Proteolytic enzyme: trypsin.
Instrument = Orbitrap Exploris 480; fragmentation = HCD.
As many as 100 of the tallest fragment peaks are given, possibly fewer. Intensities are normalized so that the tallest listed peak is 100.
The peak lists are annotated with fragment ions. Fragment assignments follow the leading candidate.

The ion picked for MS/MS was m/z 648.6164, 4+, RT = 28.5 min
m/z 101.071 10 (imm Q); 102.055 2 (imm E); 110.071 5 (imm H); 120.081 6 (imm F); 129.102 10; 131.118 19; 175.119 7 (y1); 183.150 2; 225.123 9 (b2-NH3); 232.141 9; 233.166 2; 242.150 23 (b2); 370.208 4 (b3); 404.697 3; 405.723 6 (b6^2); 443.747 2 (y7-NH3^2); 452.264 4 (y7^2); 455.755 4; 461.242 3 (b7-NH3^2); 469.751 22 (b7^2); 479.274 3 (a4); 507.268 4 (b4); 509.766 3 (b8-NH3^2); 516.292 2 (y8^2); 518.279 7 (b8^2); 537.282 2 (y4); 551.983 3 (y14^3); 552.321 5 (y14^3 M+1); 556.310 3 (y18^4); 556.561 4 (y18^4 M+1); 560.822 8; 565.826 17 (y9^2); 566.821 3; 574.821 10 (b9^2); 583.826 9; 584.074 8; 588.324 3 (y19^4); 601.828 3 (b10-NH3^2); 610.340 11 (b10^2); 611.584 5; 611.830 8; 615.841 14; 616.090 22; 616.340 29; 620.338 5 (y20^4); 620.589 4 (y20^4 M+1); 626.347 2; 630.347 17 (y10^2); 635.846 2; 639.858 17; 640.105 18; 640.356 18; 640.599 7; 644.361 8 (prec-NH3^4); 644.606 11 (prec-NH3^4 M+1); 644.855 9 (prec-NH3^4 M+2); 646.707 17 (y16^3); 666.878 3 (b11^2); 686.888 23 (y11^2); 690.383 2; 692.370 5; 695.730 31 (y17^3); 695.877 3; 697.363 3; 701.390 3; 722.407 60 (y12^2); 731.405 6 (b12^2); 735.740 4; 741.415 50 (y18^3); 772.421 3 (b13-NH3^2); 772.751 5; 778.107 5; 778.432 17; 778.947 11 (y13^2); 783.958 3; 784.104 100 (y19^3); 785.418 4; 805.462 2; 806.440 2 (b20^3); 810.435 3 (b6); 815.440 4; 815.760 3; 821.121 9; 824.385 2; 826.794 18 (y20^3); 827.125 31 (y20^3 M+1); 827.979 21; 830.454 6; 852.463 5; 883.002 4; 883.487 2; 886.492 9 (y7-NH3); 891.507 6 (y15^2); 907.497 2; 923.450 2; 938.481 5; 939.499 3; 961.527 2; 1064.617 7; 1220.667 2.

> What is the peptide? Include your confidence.
LQQHFRQPLAIEVQPLRQFSR 0.99